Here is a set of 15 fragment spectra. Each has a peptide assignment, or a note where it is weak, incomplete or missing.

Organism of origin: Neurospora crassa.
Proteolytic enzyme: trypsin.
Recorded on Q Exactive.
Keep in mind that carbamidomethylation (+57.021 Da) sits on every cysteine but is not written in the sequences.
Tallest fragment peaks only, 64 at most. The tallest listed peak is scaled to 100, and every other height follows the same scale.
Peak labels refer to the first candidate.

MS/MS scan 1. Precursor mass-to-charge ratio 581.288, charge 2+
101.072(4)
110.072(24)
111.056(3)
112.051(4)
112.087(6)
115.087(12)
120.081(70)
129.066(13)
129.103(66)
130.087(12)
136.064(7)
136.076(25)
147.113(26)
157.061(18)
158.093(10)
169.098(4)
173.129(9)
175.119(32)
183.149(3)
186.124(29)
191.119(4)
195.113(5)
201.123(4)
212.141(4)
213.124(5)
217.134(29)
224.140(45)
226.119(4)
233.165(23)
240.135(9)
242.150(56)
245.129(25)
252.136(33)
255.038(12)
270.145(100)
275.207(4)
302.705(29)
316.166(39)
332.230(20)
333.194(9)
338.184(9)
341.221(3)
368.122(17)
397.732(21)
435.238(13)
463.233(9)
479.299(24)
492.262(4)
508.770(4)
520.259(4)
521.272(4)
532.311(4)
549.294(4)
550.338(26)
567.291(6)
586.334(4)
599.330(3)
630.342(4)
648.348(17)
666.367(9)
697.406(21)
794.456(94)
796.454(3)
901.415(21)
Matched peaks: y(1) at 147.113, y(2) at 275.207, y(3) at 332.230, y(4) at 479.299, y(5) at 550.338, y(6) at 697.406, y(7) at 794.456, y(7)(2+) at 397.732, b(2) at 255.038, b(3) at 368.122, y(1)-H2O at 129.103, y(1)-NH3 at 130.087, b(2)-H3PO4 at 157.061, b(3)-H3PO4 at 270.145, int. GK at 186.124, int. PF-CO at 217.134, int. PF at 245.129, int. PFA at 316.166, int. FGK at 333.194, int. PFAF at 463.233, int. PFAFG at 520.259, int. PFAFGK at 648.348, imm. F at 120.081
Hits: {"SS[Phospho]LPFAFGKK": "55%", "S[Phospho]SLPFAFGKK": "40%"}
Positional isomers that this scan does not fully resolve.
Taxon: Neurospora crassa

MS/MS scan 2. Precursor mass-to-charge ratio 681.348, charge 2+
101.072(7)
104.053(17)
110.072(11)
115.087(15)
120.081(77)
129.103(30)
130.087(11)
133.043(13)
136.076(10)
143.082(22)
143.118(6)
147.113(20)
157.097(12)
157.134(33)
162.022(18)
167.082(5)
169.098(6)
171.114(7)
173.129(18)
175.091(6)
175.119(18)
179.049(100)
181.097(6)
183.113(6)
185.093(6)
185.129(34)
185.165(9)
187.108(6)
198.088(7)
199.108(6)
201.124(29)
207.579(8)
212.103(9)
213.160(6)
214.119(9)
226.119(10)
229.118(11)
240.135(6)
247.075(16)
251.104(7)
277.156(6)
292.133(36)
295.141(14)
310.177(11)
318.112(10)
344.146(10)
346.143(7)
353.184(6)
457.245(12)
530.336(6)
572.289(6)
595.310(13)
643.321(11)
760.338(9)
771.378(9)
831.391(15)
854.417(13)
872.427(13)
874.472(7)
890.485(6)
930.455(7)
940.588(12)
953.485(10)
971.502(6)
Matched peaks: y(1) at 175.119, b(2) at 229.118, a(2) at 201.124, imm. Q at 101.072, imm. F at 120.081
Hits: {"EVGGQLDNFNLR": "45%"}

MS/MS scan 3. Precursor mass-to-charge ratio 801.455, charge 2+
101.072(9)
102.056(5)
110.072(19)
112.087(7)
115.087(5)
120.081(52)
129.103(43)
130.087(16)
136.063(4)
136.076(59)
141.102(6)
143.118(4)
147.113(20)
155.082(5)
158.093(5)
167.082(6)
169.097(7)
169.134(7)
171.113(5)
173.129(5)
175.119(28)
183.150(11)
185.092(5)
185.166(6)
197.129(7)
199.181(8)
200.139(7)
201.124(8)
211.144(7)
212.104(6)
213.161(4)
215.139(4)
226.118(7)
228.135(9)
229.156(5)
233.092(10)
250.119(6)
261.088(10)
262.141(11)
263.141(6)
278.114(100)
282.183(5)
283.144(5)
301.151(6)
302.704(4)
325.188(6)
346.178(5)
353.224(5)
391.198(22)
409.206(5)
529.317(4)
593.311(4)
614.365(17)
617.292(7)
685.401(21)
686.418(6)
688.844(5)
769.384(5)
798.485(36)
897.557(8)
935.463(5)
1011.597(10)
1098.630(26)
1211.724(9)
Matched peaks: y(1) at 175.119, y(6) at 614.365, y(7) at 685.401, y(8) at 798.485, y(9) at 897.557, y(10) at 1011.597, y(11) at 1098.630, y(12) at 1211.724, b(2) at 278.114, b(3) at 391.198, y(1)-NH3 at 158.093, b(2)-NH3 at 261.088, a(2) at 250.119, int. AP-CO at 141.102, int. AP at 169.097, int. IS-CO at 173.129, int. PI-CO at 183.150, int. VI-CO at 185.166, int. NI-CO at 200.139, int. IS at 201.124, int. PI at 211.144, int. VI at 213.161, int. NI at 228.135, int. IAP at 282.183, int. SNV at 301.151, imm. R-NH3 at 112.087, imm. Y at 136.076
Hits: {"YNIISNVIAPIAASR": "99%"}
Taxon: Neurospora crassa

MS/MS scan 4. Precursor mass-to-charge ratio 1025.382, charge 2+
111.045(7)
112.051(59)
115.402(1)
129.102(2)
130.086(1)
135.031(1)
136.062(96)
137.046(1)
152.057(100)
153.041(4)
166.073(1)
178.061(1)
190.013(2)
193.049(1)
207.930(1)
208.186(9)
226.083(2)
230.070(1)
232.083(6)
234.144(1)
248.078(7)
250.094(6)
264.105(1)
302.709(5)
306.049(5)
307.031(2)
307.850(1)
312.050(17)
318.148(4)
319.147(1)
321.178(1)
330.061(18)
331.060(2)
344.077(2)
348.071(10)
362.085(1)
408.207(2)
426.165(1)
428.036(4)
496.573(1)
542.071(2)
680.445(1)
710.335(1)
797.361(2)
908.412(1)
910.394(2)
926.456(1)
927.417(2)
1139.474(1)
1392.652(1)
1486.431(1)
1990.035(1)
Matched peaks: y(2) at 234.144, y(3) at 321.178, y(4) at 408.207, y(8) at 710.335, y(9) at 797.361, y(1)-H2O at 129.102, y(1)-NH3 at 130.086, y(13)-H3PO4 at 1139.474
Hits: {"ES[Phospho]SSAASISGS[Phospho]ESGSSASSSK": "15%", "ESS[Phospho]SAASISGS[Phospho]ESGSSASSSK": "15%", "ESSS[Phospho]AASISGS[Phospho]ESGSSASSSK": "15%", "ES[Phospho]SSAASIS[Phospho]GSESGSSASSSK": "10%"}
Positional isomers that this scan does not fully resolve.

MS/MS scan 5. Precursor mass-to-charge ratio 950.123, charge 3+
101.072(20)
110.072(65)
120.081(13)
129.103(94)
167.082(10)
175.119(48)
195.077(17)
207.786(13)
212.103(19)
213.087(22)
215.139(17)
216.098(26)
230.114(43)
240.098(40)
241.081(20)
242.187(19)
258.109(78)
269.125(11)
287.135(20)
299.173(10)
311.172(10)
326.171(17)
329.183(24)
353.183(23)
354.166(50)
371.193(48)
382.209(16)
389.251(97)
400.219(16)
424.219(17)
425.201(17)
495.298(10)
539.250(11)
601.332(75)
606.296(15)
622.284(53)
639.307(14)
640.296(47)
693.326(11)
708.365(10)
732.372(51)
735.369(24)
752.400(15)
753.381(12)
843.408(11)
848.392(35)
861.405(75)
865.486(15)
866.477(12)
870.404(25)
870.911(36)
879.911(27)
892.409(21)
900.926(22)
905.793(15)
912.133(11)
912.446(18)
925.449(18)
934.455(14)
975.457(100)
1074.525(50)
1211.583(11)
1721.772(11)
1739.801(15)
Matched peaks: y(1) at 175.119, y(3) at 389.251, y(5) at 601.332, y(6) at 732.372, y(8) at 975.457, y(9) at 1074.525, y(10) at 1211.583, y(10)(2+) at 606.296, y(12)(2+) at 693.326, b(2) at 258.109, b(3) at 371.193, y(7)-H2O at 843.408, y(16)-H3PO4 at 1739.801, y(16)-H3PO4(2+) at 870.404, y(17)-H3PO4(2+) at 934.455, b(2)-H2O at 240.098, b(2)-NH3 at 241.081, b(3)-H2O at 353.183, b(3)-NH3 at 354.166, b(4)-H2O at 424.219, b(4)-NH3 at 425.201, b(5)-NH3 at 539.250, b(6)-H2O at 639.307, b(6)-NH3 at 640.296, b(7)-H2O at 752.400, b(7)-NH3 at 753.381, b(8)-H2O at 865.486, a(1) at 101.072, a(2) at 230.114, int. PD at 213.087, int. TL at 215.139, int. NT at 216.098, int. LK at 242.187, int. ANT-H2O at 269.125, int. ANT at 287.135, int. LAN at 299.173, int. NTL-H2O at 311.172, int. PDL at 326.171, int. NTL at 329.183, int. LANT at 400.219, imm. H at 110.072, y(16)-H3PO4(2+) iso1 at 870.911
Hits: {"QELANTLLKPS[Phospho]TSSSHVNEMPDLTR": "35%", "QELANTLLKPSTS[Phospho]SSHVNEMPDLTR": "30%", "QELANTLLKPST[Phospho]SSSHVNEMPDLTR": "20%", "QELANTLLKPSTSS[Phospho]SHVNEMPDLTR": "10%"}
Positional isomers that this scan does not fully resolve.
Taxon: Neurospora crassa

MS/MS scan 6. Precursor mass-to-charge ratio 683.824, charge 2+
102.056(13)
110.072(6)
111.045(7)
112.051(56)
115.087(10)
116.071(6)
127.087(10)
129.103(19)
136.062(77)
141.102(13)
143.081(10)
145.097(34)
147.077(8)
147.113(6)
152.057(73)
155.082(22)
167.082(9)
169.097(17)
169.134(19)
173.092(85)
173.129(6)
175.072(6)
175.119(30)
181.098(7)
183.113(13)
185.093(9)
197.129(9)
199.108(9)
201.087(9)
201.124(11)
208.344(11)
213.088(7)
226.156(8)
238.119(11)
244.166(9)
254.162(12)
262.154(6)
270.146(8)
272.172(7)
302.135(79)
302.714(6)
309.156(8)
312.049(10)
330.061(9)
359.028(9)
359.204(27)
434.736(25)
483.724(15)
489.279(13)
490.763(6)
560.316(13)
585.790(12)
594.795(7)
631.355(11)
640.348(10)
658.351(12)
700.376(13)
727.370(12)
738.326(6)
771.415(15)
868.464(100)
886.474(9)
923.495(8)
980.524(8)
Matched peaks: y(1) at 175.119, y(2) at 262.154, y(5) at 489.279, y(6) at 560.316, y(7) at 631.355, y(10)(2+) at 483.724, b(2) at 173.092, b(3) at 302.135, y(8)-H3PO4 at 700.376, y(9)-H3PO4 at 771.415, y(10)-H3PO4 at 868.464, y(10)-H3PO4(2+) at 434.736, b(2)-H2O at 155.082, a(2) at 145.097, int. AA-CO at 115.087, int. PA-CO at 141.102, int. AA at 143.081, int. PA at 169.097, int. VP-CO at 169.134, int. LS-CO at 173.129, int. LS-H2O at 183.113, int. VP at 197.129, int. AE at 201.087, int. LS at 201.124, imm. E at 102.056
Hits: {"TAEVPAS[Phospho]AAGGLSR": "99%"}
Taxon: Neurospora crassa

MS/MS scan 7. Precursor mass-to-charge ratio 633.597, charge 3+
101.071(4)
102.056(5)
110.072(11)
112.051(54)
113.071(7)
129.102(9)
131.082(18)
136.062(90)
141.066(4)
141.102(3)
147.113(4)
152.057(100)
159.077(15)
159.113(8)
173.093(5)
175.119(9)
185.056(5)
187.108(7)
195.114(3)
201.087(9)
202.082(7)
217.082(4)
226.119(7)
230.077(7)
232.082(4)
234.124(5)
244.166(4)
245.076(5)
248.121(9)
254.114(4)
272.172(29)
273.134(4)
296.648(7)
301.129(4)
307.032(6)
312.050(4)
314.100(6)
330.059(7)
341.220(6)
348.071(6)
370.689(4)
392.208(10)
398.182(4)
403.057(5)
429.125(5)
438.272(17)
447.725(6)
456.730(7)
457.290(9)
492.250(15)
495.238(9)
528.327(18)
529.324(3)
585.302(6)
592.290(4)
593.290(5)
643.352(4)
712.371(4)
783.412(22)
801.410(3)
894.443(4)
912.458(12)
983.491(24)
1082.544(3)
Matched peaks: y(1) at 175.119, y(2) at 272.172, y(4) at 457.290, y(5) at 528.327, y(6) at 643.352, b(2) at 159.077, y(7)-H3PO4 at 712.371, y(8)-H3PO4 at 783.412, y(8)-H3PO4(2+) at 392.208, y(9)-H3PO4 at 912.458, y(9)-H3PO4(2+) at 456.730, y(10)-H3PO4 at 983.491, y(10)-H3PO4(2+) at 492.250, y(12)-H3PO4(2+) at 585.302, b(2)-H2O at 141.066, a(2) at 131.082, imm. E at 102.056
Hits: {"ASNDDESVAEAS[Phospho]DAGKPR": "99%"}
Taxon: Neurospora crassa

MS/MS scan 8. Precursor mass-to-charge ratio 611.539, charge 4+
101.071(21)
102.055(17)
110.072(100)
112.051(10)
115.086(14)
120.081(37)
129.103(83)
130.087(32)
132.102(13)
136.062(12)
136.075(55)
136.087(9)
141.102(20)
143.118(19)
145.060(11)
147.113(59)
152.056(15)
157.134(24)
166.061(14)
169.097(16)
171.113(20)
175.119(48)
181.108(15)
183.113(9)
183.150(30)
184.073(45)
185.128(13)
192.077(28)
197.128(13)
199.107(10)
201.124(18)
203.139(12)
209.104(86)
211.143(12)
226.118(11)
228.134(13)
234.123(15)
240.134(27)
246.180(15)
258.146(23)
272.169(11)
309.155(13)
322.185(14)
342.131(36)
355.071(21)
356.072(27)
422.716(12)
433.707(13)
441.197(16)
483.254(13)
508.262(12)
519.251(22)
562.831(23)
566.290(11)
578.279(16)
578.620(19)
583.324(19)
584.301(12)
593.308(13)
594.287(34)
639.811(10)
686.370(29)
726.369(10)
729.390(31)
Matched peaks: y(1) at 175.119, y(5) at 519.251, y(7) at 729.390, y(8)(2+) at 422.716, b(2) at 145.060, imm. Q at 101.071, imm. E at 102.055, imm. H at 110.072
Hits: {"GSS[Phospho]SSRGPQQLPLHSDPIGTEGR": "15%", "GSSS[Phospho]SRGPQQLPLHSDPIGTEGR": "10%", "GSSSS[Phospho]RGPQQLPLHSDPIGTEGR": "10%", "GSSSSRGPQQLPLHS[Phospho]DPIGTEGR": "10%"}
Positional isomers that this scan does not fully resolve.

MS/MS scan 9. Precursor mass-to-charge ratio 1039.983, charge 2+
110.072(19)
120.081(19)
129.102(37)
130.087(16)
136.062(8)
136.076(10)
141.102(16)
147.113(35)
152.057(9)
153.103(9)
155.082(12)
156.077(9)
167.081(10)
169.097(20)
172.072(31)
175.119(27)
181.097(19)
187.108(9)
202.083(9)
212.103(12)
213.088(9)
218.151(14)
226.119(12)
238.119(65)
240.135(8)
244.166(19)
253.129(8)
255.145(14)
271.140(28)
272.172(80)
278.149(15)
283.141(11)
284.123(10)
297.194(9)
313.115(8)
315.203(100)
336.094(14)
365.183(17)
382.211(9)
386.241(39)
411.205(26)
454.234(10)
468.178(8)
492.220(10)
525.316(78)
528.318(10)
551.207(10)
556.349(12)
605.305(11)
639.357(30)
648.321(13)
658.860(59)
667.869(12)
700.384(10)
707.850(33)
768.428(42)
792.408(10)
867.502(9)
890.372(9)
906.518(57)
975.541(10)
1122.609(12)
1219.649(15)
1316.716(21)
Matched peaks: y(1) at 147.113, y(2) at 218.151, y(3) at 315.203, y(4) at 386.241, y(6) at 556.349, y(8) at 768.428, y(9) at 867.502, b(2) at 172.072, b(3) at 271.140, y(1)-H2O at 129.102, y(1)-NH3 at 130.087, y(3)-H2O at 297.194, b(3)-H2O at 253.129, int. APA at 240.135, int. PDA at 284.123, int. PDAVA at 454.234
Hits: {"NGVSSDVET[Phospho]DKVPDAVAPAK": "55%", "NGVSS[Phospho]DVETDKVPDAVAPAK": "20%", "NGVS[Phospho]SDVETDKVPDAVAPAK": "15%"}
Positional isomers that this scan does not fully resolve.
Taxon: Neurospora crassa

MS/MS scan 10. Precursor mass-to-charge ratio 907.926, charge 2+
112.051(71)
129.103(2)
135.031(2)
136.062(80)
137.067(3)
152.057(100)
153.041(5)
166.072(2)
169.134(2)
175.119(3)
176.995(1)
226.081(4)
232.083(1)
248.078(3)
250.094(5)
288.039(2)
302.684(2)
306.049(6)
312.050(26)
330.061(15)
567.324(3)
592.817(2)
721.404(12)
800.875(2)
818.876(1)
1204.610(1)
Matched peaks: y(1) at 175.119, y(5) at 567.324, y(7) at 721.404, y(12)-H3PO4 at 1204.610, y(15)-H2O(2+) at 800.875, a(2) at 169.134
Hits: {"VPSTQSQNAT[Phospho]PGPPPTR": "80%", "VPSTQS[Phospho]QNATPGPPPTR": "10%"}
Positional isomers that this scan does not fully resolve.
Taxon: Neurospora crassa

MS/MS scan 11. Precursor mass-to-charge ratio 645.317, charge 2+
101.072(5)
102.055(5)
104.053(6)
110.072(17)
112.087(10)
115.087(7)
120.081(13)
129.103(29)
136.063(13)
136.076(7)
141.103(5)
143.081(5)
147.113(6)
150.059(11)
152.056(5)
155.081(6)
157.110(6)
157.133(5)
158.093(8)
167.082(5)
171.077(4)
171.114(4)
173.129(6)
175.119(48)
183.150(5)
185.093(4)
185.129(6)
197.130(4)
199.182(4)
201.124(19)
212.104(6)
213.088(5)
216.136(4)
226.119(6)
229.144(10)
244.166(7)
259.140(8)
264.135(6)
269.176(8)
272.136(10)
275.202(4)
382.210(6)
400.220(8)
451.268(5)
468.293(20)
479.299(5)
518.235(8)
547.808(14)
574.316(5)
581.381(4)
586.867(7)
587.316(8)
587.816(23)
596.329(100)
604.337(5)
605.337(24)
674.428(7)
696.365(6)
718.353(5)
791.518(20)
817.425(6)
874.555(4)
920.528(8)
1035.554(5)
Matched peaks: y(1) at 175.119, y(6) at 674.428, b(2) at 272.136, y(1)-H2O at 157.110, y(1)-NH3 at 158.093, y(2)-NH3 at 259.140, y(8)-H3PO4 at 920.528, y(9)-H3PO4 at 1035.554, b(4)-H3PO4 at 518.235, b(6)-H3PO4 at 718.353, b(7)-H3PO4 at 817.425, prec-H3PO4(2+) at 596.329, imm. R-NH3 at 112.087, imm. Y at 136.076
Hits: {"RDYT[Phospho]SLVVTR": "85%", "RDYTS[Phospho]LVVTR": "15%"}
Positional isomers that this scan does not fully resolve.
Taxon: Neurospora crassa

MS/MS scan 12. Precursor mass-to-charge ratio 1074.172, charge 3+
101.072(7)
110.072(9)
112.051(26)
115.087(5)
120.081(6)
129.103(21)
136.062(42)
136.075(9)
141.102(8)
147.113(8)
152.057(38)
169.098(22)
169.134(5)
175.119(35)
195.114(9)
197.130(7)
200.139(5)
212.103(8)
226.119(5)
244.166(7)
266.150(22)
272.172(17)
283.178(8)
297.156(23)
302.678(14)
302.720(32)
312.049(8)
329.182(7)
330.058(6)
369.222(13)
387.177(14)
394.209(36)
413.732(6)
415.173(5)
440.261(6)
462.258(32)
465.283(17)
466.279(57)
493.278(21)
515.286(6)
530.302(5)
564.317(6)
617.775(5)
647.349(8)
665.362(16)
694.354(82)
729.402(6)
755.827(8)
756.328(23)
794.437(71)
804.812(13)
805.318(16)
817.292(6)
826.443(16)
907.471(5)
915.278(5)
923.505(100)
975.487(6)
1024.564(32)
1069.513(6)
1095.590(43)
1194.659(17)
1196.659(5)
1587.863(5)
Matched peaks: y(1) at 175.119, y(4) at 530.302, y(6) at 729.402, y(7) at 826.443, y(7)(2+) at 413.732, y(8) at 923.505, y(8)(2+) at 462.258, y(9) at 1024.564, y(10) at 1095.590, y(11) at 1194.659, y(15) at 1587.863, y(15)(2+) at 794.437, b(2)-NH3 at 226.119, int. PPA at 266.150, int. PAQ at 297.156, int. QPPA at 394.209, int. PPAQV at 493.278, int. PPAQVA at 564.317, imm. Q at 101.072
Hits: {"KNS[Phospho]TLS[Phospho]ITSNANNQPPAQVATPPAQQQVR": "20%", "KNSTLS[Phospho]ITS[Phospho]NANNQPPAQVATPPAQQQVR": "10%", "KNST[Phospho]LS[Phospho]ITSNANNQPPAQVATPPAQQQVR": "10%", "KNS[Phospho]TLSITS[Phospho]NANNQPPAQVATPPAQQQVR": "10%"}
Positional isomers that this scan does not fully resolve.

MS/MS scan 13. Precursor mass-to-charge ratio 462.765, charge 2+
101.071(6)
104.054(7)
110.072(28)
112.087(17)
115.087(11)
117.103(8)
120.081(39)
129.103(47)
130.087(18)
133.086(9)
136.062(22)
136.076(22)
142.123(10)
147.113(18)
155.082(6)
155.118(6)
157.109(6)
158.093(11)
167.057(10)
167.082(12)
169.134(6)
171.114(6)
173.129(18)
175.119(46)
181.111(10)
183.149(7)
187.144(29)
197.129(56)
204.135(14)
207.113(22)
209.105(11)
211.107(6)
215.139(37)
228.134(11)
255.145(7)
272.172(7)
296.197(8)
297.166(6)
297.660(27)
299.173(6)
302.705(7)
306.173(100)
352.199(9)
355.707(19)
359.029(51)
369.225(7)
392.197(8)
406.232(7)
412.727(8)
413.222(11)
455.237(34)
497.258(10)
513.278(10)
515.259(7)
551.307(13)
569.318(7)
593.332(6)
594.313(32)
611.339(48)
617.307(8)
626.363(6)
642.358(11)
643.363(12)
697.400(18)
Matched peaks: y(1) at 175.119, y(2) at 272.172, y(3) at 369.225, y(5) at 513.278, y(6) at 626.363, y(7) at 697.400, b(2) at 228.134, b(3) at 299.173, y(1)-H2O at 157.109, y(1)-NH3 at 158.093, y(2)-NH3 at 255.145, y(3)-NH3 at 352.199, b(2)-NH3 at 211.107, imm. Q at 101.071, imm. R-NH3 at 112.087
Hits: {"VQALGSPPR": "90%"}
Taxon: Neurospora crassa

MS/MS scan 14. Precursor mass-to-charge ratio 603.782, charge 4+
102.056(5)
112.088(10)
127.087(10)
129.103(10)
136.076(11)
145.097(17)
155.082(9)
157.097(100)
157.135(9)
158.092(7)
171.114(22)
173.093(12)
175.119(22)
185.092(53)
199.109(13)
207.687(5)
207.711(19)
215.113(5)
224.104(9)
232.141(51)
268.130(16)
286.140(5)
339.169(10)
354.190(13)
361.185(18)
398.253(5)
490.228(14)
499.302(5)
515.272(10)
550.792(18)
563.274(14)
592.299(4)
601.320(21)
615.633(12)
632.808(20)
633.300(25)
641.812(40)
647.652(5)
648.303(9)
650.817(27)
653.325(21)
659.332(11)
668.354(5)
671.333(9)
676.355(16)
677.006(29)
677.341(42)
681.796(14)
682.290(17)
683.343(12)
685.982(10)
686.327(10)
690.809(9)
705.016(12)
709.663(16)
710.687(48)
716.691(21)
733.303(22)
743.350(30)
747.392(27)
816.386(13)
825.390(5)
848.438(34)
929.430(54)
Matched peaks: y(1) at 175.119, y(2) at 232.141, y(3) at 361.185, y(4) at 490.228, y(6) at 733.303, y(8) at 929.430, y(11)(2+) at 690.809, y(17)(3+) at 685.982, y(18)(3+) at 709.663, y(19)(3+) at 743.350, b(2) at 185.092, b(3) at 286.140, y(1)-NH3 at 158.092, y(2)-NH3 at 215.113, y(11)-H3PO4(2+) at 641.812, y(11)-H2O(2+) at 681.796, y(11)-NH3(2+) at 682.290, y(14)-H3PO4(2+) at 816.386, b(3)-H2O at 268.130, b(4)-H2O at 339.169, b(16)-H3PO4(2+) at 848.438, a(2) at 157.097, int. TA-CO at 145.097, int. TA-H2O at 155.082, int. IG at 171.114, int. TA at 173.093, int. PT at 199.109, int. AIGR at 398.253, imm. E at 102.056, imm. R-NH3 at 112.088
Hits: {"SPTAIGRPHDQRS[Phospho]PVNEEEGR": "95%"}
Taxon: Neurospora crassa

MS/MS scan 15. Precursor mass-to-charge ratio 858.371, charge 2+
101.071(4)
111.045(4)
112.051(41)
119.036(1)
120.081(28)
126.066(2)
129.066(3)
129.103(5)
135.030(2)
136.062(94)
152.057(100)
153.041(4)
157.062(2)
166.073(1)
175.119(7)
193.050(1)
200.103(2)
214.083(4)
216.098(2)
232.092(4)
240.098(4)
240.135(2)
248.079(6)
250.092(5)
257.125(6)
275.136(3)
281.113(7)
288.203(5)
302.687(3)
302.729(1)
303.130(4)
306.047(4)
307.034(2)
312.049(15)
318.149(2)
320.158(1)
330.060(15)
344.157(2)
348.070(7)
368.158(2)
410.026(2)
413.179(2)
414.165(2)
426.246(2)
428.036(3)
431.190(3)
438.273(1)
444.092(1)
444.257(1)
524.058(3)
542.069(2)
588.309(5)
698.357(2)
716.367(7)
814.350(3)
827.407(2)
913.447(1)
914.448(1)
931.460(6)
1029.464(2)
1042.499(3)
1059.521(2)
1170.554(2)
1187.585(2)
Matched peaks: y(1) at 175.119, y(2) at 288.203, y(8) at 814.350, b(3) at 232.092, b(4) at 303.130, b(5) at 431.190, y(4)-H3PO4 at 444.257, y(6)-H3PO4 at 588.309, y(8)-H3PO4 at 716.367, y(10)-H3PO4 at 931.460, y(11)-H3PO4 at 1059.521, y(12)-H3PO4 at 1187.585, b(2)-H2O at 157.062, b(3)-H2O at 214.083, b(5)-H2O at 413.179, b(5)-NH3 at 414.165, a(4) at 275.136, imm. Q at 101.071
Hits: {"SSGAQQQSQGAGSSS[Phospho]LR": "40%", "SSGAQQQSQGAGSS[Phospho]SLR": "35%", "SSGAQQQSQGAGS[Phospho]SSLR": "15%"}
Positional isomers that this scan does not fully resolve.
Taxon: Neurospora crassa